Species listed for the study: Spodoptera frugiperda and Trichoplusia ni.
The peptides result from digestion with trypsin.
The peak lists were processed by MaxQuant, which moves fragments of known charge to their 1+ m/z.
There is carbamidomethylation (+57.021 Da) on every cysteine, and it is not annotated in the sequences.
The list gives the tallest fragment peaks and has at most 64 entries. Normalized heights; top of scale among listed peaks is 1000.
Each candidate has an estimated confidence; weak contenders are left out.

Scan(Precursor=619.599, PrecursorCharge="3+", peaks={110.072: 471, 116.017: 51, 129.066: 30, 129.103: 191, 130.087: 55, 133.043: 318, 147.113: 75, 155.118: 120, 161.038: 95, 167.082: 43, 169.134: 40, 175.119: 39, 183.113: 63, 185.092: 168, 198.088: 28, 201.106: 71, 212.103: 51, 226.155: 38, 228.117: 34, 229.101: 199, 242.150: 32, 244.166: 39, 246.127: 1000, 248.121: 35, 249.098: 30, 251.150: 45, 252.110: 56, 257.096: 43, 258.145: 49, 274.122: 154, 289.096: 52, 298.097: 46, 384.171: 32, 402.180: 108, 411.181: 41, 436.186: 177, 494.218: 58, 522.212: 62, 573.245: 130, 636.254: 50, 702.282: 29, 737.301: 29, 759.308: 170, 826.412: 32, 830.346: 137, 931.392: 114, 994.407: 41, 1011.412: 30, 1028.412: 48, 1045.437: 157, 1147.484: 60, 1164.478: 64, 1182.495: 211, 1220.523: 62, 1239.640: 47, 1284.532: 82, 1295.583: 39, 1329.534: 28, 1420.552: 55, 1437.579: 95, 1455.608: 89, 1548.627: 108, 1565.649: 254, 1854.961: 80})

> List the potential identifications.
#1 CLQCLHNTAGEHCEK (confidence 0.99)

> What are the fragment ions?
110.072 (H immonium), 129.066 (int AG), 129.103 (y(1)-H2O+), 130.087 (y(1)-NH3+), 133.043 (a(1)+), 147.113 (y(1)+), 242.150 (int LQ), 246.127 (a(2)+), 251.150 (int LH), 252.110 (int HN), 258.145 (y(2)-H2O+), 274.122 (b(2)+), 289.096 (int QC), 298.097 (int HC), 384.171 (b(3)-H2O+), 402.180 (b(3)+), 411.181 (int CLH), 436.186 (y(3)+), 573.245 (y(4)+), 702.282 (y(5)+), 759.308 (y(6)+), 830.346 (y(7)+), 931.392 (y(8)+), 1028.412 (y(9)-NH3+), 1045.437 (y(9)+), 1164.478 (y(10)-H2O+), 1182.495 (y(10)+), 1295.583 (y(11)+), 1455.608 (y(12)+), 1565.649 (y(13)-H2O+)

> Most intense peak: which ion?
The ion observed at m/z 246.127 is a(2)+. It represents the first 2 residues (CL), charge 1+, minus CO.

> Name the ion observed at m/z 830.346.
m/z 830.346: y(7)+, the last 7 residues (AGEHCEK), charge 1+.